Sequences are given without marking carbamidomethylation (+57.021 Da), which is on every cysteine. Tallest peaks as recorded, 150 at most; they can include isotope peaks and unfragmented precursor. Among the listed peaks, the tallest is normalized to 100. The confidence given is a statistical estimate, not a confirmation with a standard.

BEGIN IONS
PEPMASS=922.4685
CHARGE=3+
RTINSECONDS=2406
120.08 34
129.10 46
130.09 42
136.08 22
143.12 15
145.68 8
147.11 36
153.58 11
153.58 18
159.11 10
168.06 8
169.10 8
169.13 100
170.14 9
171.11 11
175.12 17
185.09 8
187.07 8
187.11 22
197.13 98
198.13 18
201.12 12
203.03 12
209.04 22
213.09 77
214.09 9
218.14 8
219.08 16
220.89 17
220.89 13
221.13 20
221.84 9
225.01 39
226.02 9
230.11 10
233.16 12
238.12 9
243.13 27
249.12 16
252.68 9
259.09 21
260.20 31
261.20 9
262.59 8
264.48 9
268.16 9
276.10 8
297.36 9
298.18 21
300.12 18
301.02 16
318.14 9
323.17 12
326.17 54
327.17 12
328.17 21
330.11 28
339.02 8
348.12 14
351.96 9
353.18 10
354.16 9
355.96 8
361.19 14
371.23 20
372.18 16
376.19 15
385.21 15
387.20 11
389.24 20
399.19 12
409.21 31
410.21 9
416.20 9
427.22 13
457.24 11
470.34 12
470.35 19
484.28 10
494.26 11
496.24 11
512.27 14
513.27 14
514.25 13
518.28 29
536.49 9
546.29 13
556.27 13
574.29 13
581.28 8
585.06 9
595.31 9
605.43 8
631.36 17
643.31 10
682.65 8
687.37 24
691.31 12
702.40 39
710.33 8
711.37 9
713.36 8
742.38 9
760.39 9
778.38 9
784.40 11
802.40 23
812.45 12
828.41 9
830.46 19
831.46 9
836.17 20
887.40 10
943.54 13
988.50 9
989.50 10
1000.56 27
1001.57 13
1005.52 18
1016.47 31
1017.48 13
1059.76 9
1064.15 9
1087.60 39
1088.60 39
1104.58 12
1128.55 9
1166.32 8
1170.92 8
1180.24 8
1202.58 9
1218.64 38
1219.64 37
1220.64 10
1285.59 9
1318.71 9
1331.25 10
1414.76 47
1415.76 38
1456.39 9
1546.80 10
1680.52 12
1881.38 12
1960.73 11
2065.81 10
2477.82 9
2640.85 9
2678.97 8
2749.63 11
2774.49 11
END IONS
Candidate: VSPDITFLDMTMPVMSGIQALEEIK, highly likely, 90%
Modifications: none
Chemical formula: C122H201N27O39S3
Monoisotopic mass: 2764.3737 Da
Precursor error: +3.6 ppm
Bond coverage: 17 of 24
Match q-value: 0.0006
From protein: Chemotaxis protein CheY (cheY, Q1PZB8)
Protein's organism: Kuenenia stuttgartiensis
Order taken from the database: V1-S2, P3-D4, T6-F7, L8-D9, M10-M12, P13-V14
Peak annotations:
- immonium F, 120.08
- y1-H2O, 129.10
- y1-NH3, 130.09
- y1, 147.11
- a2, 159.11
- b2-H2O, 169.10
- b2, 187.11
- y2, 260.20
- y2 M+1, 261.20
- int MSG, 276.10
- int SPD, 300.12
- int PDI, 326.17
- int PDI M+1, 327.17
- int MPV, 328.17
- int DMT-H2O, 330.11
- int DMT, 348.12
- int LEE-H2O, 354.16
- y3-H2O, 371.23
- int LEE, 372.18
- int FLD, 376.19
- y3, 389.24
- b4, 399.19
- int PDIT, 427.22
- a5, 484.28
- b5-H2O, 494.26
- b5, 512.27
- y4, 518.28
- int PDITF, 574.29
- b6-H2O, 595.31
- y5, 631.36
- int PDITFL, 687.37
- y6, 702.40
- b7-H2O, 742.38
- b7, 760.39
- y7-H2O, 812.45
- y7, 830.46
- y7 M+1, 831.46
- y8, 943.54
- b9, 988.50
- b9 M+1, 989.50
- y9, 1000.56
- y9 M+1, 1001.57
- y10, 1087.60
- y10 M+1, 1088.60
- b11-H2O, 1202.58
- y11, 1218.64
- y11 M+1, 1219.64
- y11 M+2, 1220.64
- y13, 1414.76
- y13 M+1, 1415.76

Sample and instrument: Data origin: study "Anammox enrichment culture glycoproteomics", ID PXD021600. The study covers Candidatus Kuenenia stuttgartensis and Candidatus Brocadia sapporoensis. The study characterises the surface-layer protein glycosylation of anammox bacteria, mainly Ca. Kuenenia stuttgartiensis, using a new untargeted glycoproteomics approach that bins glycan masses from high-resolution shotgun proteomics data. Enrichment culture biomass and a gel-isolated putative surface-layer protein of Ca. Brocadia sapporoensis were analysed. Recorded for this sample: material: enrichment culture biomass. Enzyme: trypsin. Acquisition: HCD on Q Exactive.